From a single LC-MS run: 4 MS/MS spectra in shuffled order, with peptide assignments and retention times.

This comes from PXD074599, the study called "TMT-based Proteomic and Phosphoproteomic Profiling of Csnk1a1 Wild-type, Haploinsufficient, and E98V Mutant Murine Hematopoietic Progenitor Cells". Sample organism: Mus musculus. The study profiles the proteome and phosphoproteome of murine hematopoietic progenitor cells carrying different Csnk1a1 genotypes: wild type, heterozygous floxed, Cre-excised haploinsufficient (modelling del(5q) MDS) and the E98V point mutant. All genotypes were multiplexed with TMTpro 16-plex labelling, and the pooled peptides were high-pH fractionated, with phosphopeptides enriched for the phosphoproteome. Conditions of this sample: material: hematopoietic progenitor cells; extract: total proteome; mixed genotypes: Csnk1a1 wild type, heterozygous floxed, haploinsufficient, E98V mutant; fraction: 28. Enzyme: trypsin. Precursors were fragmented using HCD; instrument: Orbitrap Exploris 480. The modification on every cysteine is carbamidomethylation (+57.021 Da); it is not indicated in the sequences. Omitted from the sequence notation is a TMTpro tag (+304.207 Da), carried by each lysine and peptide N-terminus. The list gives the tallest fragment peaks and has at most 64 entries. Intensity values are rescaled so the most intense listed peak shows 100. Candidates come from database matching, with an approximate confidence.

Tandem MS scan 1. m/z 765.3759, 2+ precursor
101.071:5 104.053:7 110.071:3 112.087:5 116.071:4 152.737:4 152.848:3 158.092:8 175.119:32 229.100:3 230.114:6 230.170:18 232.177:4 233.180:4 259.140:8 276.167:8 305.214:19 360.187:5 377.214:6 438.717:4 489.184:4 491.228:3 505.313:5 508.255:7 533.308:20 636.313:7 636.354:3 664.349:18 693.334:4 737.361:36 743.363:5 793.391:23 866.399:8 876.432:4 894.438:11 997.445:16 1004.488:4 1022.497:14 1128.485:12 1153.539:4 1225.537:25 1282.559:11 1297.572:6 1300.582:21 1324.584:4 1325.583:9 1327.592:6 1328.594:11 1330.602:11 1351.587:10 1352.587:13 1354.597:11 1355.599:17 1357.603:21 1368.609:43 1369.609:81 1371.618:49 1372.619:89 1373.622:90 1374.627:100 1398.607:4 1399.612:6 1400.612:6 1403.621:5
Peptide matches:
#1 PMMETQMTTR (confident)
Explained peaks: y1 175.119, y2 276.167, y3 377.214, y4 508.255, y5 636.313, y6 737.361, y7 866.399, y8 997.445, y9 1128.485, b2 533.308, b3 664.349, b4 793.391, b5 894.438, b6 1022.497, b7 1153.539, y1-NH3 158.092, y2-NH3 259.140, y3-NH3 360.187, y4-NH3 491.228, b5-H2O 876.432, b6-H2O 1004.488, a2 505.313, a3 636.354, immonium Q 101.071, immonium M 104.053, immonium R-NH3 112.087, intact tag 305.214
tR = 10.7 min

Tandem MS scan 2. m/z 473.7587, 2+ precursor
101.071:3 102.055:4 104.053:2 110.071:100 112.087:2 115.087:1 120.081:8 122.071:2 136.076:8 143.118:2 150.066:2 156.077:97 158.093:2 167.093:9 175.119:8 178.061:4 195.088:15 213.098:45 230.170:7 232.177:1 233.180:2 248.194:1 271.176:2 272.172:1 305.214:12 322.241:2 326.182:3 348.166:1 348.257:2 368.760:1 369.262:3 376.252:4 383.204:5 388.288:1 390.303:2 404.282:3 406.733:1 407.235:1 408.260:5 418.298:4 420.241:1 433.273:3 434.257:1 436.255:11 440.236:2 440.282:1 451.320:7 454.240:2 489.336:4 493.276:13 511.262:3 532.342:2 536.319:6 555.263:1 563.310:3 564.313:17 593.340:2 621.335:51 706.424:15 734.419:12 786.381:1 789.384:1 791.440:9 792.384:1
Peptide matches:
#1 MGAGLGH (confident)
Explained peaks: y1 156.077, y2 213.098, y3 326.182, y4 383.204, y5 454.240, y6 511.262, b1 436.255, b2 493.276, b3 564.313, b4 621.335, b5 734.419, b6 791.440, y2-H2O 195.088, a1 408.260, a3 536.319, a4 593.340, a5 706.424, immonium M 104.053, immonium H 110.071, intact tag 305.214
tR = 8.1 min

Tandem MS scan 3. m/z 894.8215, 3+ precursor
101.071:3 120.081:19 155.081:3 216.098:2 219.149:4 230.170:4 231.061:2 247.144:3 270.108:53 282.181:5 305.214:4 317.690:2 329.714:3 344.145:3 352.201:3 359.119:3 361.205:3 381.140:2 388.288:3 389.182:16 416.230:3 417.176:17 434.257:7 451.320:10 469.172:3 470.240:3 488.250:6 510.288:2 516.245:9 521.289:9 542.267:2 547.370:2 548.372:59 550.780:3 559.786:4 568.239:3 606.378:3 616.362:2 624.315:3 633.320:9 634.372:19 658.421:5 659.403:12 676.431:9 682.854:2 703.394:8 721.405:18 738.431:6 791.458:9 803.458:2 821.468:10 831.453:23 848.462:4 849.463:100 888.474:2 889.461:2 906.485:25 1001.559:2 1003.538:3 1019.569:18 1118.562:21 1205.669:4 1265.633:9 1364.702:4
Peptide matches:
#1 ESLSQPGDFVLSVLN[+0.9840]DQPK (confident)
Explained peaks: y1 451.320, y2 548.372, y3 676.431, y4 791.458, y5 906.485, y6 1019.569, y6++ 510.288, y8 1205.669, b1 434.257, b2 521.289, b3 634.372, b4 721.405, b5 849.463, b7 1003.538, b8 1118.562, b9 1265.633, b10 1364.702, y3-H2O 658.421, y3-NH3 659.403, y5-H2O 888.474, y5-NH3 889.461, y6-H2O 1001.559, b3-H2O 616.362, b4-H2O 703.394, b5-H2O 831.453, a3 606.378, a5 821.468, int. PG 155.081, int. SQ 216.098, int. FV-CO 219.149, int. N[+0.9840]D 231.061, int. FV 247.144, int. PGD 270.108, int. LN[+0.9840]D 344.145, int. N[+0.9840]DQ 359.119, int. PGDF 417.176, int. PGDFV 516.245, immonium Q 101.071, immonium F 120.081, intact tag 305.214
tR = 19.3 min

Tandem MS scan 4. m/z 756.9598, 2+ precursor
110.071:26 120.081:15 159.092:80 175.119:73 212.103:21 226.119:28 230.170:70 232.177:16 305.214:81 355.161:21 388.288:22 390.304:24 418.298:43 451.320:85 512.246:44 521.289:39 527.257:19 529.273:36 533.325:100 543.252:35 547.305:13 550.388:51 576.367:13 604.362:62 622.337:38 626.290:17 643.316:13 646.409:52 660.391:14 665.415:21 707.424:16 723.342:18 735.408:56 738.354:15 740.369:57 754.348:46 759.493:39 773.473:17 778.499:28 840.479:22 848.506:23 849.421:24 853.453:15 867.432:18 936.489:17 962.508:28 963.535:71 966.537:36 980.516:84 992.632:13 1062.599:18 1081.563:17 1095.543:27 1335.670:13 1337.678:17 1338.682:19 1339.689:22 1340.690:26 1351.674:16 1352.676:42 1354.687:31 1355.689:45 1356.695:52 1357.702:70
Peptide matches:
#1 TDTILDVK (confident)
Explained peaks: y1 451.320, y2 550.388, y3 665.415, y4 778.499, y6 992.632, b2 521.289, b3 622.337, b5 848.506, b6 963.535, b7 1062.599, intact tag 305.214
tR = 14.4 min